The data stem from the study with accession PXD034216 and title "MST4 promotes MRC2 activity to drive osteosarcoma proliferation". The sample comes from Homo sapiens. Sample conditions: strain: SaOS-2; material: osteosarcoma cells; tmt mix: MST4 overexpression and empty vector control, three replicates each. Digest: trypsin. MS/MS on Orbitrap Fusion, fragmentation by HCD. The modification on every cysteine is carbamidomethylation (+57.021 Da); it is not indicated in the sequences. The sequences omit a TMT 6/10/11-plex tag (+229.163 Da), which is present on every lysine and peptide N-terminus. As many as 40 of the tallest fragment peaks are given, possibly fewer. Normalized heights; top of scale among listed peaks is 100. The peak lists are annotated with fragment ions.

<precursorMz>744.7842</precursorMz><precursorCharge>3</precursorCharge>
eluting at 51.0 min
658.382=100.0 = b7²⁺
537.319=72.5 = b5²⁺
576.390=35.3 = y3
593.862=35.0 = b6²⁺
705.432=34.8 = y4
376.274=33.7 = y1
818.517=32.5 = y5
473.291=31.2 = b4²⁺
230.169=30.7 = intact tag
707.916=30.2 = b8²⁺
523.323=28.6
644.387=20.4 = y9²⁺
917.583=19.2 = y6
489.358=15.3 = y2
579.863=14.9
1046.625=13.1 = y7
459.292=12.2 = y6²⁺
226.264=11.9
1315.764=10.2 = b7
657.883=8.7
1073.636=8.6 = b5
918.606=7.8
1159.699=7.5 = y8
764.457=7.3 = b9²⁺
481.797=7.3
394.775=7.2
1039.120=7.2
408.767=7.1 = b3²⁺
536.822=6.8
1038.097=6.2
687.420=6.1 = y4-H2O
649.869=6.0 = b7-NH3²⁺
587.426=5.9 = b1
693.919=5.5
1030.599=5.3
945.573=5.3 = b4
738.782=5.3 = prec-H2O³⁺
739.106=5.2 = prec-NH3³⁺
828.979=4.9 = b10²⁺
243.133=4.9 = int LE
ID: KTQEQLEVLESLK, 0.99
Chemical formula: C91[13C]12H177N20[15N]3O30 | Theoretical neutral mass: 2231.3345 Da | Share of listed intensity explained: 84% | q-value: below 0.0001 | Protein: Huntingtin-interacting protein 1 (HIP1, O00291) | Taxon: Homo sapiens | Precursor neutral mass: 2231.331 Da | Order not fixed by the main ion series: T2-Q3